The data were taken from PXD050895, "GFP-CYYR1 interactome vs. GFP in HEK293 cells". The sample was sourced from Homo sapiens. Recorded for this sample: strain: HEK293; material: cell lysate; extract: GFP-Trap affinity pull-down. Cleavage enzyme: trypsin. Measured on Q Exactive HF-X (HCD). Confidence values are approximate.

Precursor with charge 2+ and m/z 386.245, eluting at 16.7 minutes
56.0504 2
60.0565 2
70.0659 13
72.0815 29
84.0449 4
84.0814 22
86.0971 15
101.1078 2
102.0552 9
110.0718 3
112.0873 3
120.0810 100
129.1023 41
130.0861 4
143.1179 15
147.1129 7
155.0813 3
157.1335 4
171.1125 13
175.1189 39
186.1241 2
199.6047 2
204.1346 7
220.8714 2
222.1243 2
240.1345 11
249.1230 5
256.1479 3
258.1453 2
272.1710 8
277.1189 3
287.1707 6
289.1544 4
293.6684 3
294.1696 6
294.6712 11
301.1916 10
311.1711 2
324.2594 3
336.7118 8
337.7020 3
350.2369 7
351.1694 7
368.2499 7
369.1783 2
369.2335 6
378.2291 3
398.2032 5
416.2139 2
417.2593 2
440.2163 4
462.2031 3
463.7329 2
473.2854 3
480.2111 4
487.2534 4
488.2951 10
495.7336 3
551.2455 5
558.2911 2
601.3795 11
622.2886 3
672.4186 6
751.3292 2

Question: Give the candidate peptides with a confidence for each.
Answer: VALANRK, 99%

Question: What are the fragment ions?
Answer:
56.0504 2 unknown
60.0565 2 unknown
70.0659 13 unknown
72.0815 29 imm(V)
84.0449 4 unknown
84.0814 22 imm(K-NH3)
86.0971 15 imm(L/I)
101.1078 2 imm(K)
102.0552 9 unknown
110.0718 3 unknown
112.0873 3 imm(R-NH3)
120.0810 100 unknown
129.1023 41 y1-H2O
130.0861 4 y1-NH3
143.1179 15 a2
147.1129 7 y1
155.0813 3 unknown
157.1335 4 unknown
171.1125 13 b2
175.1189 39 unknown
186.1241 2 unknown
199.6047 2 unknown
204.1346 7 unknown
220.8714 2 unknown
222.1243 2 unknown
240.1345 11 unknown
249.1230 5 unknown
256.1479 3 unknown
258.1453 2 unknown
272.1710 8 unknown
277.1189 3 unknown
287.1707 6 unknown
289.1544 4 unknown
293.6684 3 unknown
294.1696 6 unknown
294.6712 11 unknown
301.1916 10 y5++
311.1711 2 unknown
324.2594 3 unknown
336.7118 8 y6++
337.7020 3 unknown
350.2369 7 unknown
351.1694 7 unknown
368.2499 7 unknown
369.1783 2 unknown
369.2335 6 unknown
378.2291 3 unknown
398.2032 5 unknown
416.2139 2 unknown
417.2593 2 y3
440.2163 4 unknown
462.2031 3 unknown
463.7329 2 unknown
473.2854 3 unknown
480.2111 4 unknown
487.2534 4 unknown
488.2951 10 y4
495.7336 3 unknown
551.2455 5 unknown
558.2911 2 unknown
601.3795 11 y5
622.2886 3 unknown
672.4186 6 y6
751.3292 2 unknown
Likely co-fragmented peptide: FEKEAAEM(ox)GK [z=3] - y2 (204.13), b2 (277.12), y3 (351.17), y4 (480.21), y6 (622.29), y7 (751.33)